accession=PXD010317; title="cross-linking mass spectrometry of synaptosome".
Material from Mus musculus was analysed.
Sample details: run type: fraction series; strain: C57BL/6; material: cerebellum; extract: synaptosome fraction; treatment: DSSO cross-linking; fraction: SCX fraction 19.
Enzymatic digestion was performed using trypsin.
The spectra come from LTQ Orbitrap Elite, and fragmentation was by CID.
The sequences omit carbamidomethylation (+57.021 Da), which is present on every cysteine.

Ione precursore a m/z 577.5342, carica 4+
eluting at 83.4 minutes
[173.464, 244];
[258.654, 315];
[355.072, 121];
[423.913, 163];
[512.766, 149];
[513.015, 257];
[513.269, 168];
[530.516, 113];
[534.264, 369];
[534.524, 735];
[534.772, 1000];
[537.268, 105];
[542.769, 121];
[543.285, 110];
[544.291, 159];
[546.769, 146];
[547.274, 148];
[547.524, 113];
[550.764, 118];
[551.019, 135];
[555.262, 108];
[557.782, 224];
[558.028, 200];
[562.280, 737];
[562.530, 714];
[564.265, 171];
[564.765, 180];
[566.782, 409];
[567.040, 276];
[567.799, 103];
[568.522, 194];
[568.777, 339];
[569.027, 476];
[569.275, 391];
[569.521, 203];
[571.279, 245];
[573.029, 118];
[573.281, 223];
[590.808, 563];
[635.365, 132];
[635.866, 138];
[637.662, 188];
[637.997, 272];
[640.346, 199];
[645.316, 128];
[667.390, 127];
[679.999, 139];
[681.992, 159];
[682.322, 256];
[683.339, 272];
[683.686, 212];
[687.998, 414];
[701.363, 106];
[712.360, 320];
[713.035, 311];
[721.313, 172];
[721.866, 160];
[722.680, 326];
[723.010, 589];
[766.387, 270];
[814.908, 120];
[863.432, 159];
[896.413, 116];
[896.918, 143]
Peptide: unidentified